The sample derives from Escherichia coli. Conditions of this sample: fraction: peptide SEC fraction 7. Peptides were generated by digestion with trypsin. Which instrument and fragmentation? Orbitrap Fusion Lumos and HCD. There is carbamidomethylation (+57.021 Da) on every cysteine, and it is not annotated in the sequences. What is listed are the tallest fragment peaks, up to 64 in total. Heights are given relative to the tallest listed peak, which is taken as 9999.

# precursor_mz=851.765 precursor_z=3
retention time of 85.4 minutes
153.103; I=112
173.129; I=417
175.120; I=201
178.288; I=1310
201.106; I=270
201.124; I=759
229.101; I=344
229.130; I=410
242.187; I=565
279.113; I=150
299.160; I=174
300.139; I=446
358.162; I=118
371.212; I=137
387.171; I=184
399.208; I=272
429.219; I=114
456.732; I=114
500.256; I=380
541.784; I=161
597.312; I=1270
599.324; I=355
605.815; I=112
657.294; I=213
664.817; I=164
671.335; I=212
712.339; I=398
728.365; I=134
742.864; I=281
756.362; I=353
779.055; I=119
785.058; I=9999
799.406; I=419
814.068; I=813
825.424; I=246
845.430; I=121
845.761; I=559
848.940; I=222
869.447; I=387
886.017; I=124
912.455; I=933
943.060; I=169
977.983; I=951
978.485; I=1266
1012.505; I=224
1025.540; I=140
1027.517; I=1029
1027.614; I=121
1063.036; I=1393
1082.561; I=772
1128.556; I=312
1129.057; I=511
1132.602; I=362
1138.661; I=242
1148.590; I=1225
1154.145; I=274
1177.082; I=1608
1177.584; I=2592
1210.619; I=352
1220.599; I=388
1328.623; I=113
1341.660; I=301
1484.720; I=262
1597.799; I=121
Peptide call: ISPMAVEEVIE[Methyl]MQGLSLDPTSHR
Assignment confidence: 0.90
Molecular formula: C109H181N29O37S2 | Monoisotopic mass: 2552.2615 Da | Share of listed intensity explained: 81% | Backbone bonds with an ion: 20 of 22 | Protein: Phosphate regulon transcriptional regulatory protein PhoB (phoB, P0AFJ6) | Position in protein: 123-145 | Order taken from the database: P19-T20, S21-H22
Peaks accounted for:
a2: 173.129
y1: 175.120
b2: 201.124
y5^2: 299.160
int PMA: 300.139
int VEE: 358.162
int SPMA: 387.171
y3: 399.208
b4: 429.219
y8^2: 456.732
b5: 500.256
y10^2: 541.784
y5: 597.312
b6: 599.324
y11^2: 605.815
int PMAVEE: 657.294
y12^2: 671.335
y6: 712.339
b7: 728.365
y13^2: 742.864
y21^3: 785.058
y14^2: 799.406
y22^3: 814.068
y7: 825.424
prec-H2O^3: 845.761
y15^2: 848.940
y8: 912.455
y17^2: 977.983
y17^2 iso1: 978.485
y9: 1025.540
y18^2: 1027.517
y19^2: 1063.036
y10: 1082.561
y20^2: 1128.556
y20^2 iso1: 1129.057
y21^2: 1177.082
y21^2 iso1: 1177.584
y11: 1210.619
y22^2: 1220.599
y12: 1341.660
y13: 1484.720
y14: 1597.799